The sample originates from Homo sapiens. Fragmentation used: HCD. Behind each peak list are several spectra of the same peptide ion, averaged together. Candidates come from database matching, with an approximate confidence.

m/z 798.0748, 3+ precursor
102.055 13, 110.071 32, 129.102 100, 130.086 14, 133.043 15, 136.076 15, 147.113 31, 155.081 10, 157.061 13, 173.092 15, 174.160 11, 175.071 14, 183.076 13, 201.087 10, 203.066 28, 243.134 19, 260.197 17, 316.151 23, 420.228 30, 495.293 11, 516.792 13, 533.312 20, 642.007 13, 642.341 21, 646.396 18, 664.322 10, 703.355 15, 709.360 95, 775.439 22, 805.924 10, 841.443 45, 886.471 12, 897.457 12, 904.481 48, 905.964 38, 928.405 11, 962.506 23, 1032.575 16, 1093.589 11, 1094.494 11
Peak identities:
147.113 → y1
260.197 → y2
420.228 → y3
533.312 → y4
646.396 → y5
775.439 → y6
904.481 → y7
1032.575 → y8
516.792 → y8^2
129.102 → y1-H2O
130.086 → y1-NH3
886.471 → y7-H2O
133.043 → a1
316.151 → internal SDL
102.055 → Imm-E
Best candidate: C(+57.02)KSDLEAQVESLKEELLC(+57.02)LK, fairly high, 90%
Calculated monoisotopic mass: 2391.2025 Da
Bonds covered: 8 of 19